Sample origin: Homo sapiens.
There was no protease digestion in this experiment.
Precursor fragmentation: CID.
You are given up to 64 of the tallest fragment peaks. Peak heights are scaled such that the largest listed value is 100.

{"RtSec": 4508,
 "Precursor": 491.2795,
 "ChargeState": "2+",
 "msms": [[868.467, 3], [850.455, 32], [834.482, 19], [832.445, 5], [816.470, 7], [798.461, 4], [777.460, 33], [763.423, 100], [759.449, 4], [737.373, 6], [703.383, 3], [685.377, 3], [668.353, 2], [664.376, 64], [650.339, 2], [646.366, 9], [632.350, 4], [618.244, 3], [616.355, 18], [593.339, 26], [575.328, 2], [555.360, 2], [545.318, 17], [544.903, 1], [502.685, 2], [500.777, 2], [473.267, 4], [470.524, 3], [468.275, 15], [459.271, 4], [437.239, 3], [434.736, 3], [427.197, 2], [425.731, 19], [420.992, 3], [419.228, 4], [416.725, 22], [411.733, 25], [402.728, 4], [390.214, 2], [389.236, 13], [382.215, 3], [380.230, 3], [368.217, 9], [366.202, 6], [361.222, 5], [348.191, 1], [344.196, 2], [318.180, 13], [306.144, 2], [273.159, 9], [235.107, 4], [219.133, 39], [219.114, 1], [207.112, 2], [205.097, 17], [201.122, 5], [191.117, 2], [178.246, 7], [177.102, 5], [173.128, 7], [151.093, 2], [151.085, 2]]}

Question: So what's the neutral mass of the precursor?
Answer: 980.544 Da, the result of (m/z minus 1.00728) times 2.

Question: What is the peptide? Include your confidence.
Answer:
* FGLARAFSL | confident, 99%

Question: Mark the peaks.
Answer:
763.423: b7
664.376: y6
219.133: y2
777.460: y7
850.455: b8
593.339: y5
416.725: b8-H2O²⁺
834.482: y8
425.731: b8²⁺
616.355: b6
205.097: b2
545.318: b5
389.236: y7²⁺
318.180: b3
646.366: y6-H2O
816.470: y8-H2O
366.202: y3
201.122: y2-H2O
832.445: b8-H2O
177.102: a2
759.449: y7-H2O
235.107: FS internal
419.228: y4-H2O
382.215: b7²⁺
437.239: y4
380.230: y7-H2O²⁺
575.328: y5-H2O
191.117: AF-CO internal
306.144: AFS internal
207.112: FS-CO internal
348.191: y3-H2O
219.114: AF internal

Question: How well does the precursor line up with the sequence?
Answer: The m/z calculates to 491.2795, so the error is +0.1 ppm.

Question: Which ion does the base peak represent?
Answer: The ion b7 accounts for m/z 763.423: the first 7 residues (FGLARAF), charge 1+.